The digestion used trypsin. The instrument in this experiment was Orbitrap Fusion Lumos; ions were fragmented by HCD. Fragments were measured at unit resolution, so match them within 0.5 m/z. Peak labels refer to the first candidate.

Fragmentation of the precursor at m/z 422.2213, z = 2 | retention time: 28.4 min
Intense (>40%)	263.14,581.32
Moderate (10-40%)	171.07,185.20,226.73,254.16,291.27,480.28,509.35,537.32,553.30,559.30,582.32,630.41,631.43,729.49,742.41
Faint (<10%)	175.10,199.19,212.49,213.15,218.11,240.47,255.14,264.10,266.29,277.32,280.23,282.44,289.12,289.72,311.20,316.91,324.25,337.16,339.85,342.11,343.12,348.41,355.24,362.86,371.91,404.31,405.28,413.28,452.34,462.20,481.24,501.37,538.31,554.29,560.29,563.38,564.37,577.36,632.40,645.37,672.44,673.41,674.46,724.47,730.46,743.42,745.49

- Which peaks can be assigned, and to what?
  581.32: b5
263.14: y2
582.32: b5 M+1
553.30: a5
742.41: y6
226.73: b4^2+
171.07: a2
291.27: b5^2+
355.24: b3
452.34: b4
645.37: y5
743.42: y6 M+1
337.16: b3-H2O
563.38: b5-H2O
724.47: y6-H2O
199.19: b2

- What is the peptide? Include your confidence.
  TPRPEPF
How sure: secure

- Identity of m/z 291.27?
  That's b5^2+ at m/z 291.27, in other words the first 5 residues (TPRPE), charge 2+.

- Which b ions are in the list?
  b2, b3, b4 and b5.

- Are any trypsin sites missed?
  None were missed.